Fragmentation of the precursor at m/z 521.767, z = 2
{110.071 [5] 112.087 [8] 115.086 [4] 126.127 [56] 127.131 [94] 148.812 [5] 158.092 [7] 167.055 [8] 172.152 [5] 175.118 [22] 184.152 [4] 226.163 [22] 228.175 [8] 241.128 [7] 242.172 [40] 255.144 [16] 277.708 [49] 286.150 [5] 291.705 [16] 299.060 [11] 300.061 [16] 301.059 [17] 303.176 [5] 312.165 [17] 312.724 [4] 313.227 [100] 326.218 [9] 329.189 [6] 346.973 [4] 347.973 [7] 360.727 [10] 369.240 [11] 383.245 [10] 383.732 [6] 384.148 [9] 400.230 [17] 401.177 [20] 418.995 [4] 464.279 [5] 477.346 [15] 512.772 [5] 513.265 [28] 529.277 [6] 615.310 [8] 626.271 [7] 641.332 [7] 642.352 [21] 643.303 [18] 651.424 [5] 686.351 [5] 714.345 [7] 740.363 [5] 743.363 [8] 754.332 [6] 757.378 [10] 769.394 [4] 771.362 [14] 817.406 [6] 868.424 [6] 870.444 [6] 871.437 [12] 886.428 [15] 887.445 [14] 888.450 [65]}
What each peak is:
* 175.118 = y1
* 329.189 = y3
* 400.230 = y4
* 529.277 = y5
* 642.352 = y6
* 757.378 = y7
* 886.428 = y8
* 286.150 = b2
* 401.177 = b3
* 643.303 = b5
* 714.345 = b6
* 771.362 = b7
* 868.424 = b8
* 158.092 = y1-NH3
* 255.144 = y2-NH3
* 312.165 = y3-NH3
* 740.363 = y7-NH3
* 384.148 = b3-NH3
* 626.271 = b5-NH3
* 754.332 = b7-NH3
* 615.310 = a5
* 686.351 = a6
* 743.363 = a7
* 512.772 = precursor-H2O++
* 112.087 = immonium R-NH3
Potential peptides:
1. REDIEAGPR 99%
Modified residues: none
Theoretical neutral mass: 1041.5203 Da
Share of listed intensity explained: 28%
Residues whose order the peaks leave open: none

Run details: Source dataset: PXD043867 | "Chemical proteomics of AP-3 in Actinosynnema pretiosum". The biological source of the sample is Actinosynnema pretiosum. Recorded for this sample: strain: ATCC 31280; material: mycelium cell lysate; genotype: wild type; extract: photoaffinity probe pull-down, streptavidin enrichment; tmt mix: dead-YNE control probe (126) and QG-YNE AP-3 probe (127). Proteolytic enzyme: trypsin. Fragmentation by HCD; spectra measured on Orbitrap Fusion Lumos.